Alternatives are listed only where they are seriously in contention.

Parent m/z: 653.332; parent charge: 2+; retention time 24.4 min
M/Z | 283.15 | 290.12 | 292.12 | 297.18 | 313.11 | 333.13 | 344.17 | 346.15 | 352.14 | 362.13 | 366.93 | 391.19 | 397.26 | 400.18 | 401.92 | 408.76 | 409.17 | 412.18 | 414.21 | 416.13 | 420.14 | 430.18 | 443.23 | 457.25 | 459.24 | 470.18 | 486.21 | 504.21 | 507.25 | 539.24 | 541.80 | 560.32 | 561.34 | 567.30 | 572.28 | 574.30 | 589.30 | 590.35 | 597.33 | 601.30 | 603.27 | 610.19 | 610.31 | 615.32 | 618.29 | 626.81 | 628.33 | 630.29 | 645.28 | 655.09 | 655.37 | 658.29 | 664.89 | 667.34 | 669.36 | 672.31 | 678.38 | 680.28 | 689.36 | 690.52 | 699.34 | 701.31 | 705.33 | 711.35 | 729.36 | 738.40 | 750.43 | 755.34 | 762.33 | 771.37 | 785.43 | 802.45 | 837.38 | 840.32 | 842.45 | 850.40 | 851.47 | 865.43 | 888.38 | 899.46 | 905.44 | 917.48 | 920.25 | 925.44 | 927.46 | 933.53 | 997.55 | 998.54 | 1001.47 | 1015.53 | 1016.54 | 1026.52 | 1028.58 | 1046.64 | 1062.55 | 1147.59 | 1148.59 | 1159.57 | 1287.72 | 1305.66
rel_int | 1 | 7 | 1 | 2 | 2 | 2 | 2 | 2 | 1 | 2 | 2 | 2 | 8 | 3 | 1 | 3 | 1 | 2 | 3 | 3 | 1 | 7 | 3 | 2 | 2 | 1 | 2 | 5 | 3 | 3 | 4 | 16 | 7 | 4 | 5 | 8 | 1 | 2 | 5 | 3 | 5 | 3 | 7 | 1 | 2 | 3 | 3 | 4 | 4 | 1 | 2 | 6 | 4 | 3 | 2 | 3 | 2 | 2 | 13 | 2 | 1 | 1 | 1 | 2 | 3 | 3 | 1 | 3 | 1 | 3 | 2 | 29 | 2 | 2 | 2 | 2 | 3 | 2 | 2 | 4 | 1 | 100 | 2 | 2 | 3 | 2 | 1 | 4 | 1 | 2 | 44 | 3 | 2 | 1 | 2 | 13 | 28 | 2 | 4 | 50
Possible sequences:
  SAMVDLEYHLK (prob. 0.99)
Molecular formula: C58H92N14O18S
Explained intensity: 58%
Bonds covered: 7 of 10
Neutral mass: 1304.649 Da
Assigned peaks:
397.26: y3 +HLK
560.32: y4 +Y
689.36: y5 +E
802.45: y6 +L
917.48: y7 +D
459.24: y7²⁺
1016.54: y8 +V
1147.59: y9 +M
574.30: y9²⁺
290.12: b3 +SAM
504.21: b5 +VD
785.43: y6-NH3
899.46: y7-H2O
998.54: y8-H2O
601.30: y10-NH3²⁺
486.21: b5-H2O
1305.66: parent
430.18: internal-EYH

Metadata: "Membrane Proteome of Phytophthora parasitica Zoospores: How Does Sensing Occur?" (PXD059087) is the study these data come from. The sample analysed here came from Phytophthora nicotianae. Conditions of this sample: material: zoospore flagella membrane fraction; time: zoospore stage; medium: V8 liquid medium, then 2% water agar for 7 days, zoospores released in water; extract: membrane-enriched (Mem-PER), SDS-PAGE gel band in-gel tryptic digest. For digestion, trypsin was used. Measured on timsTOF Pro.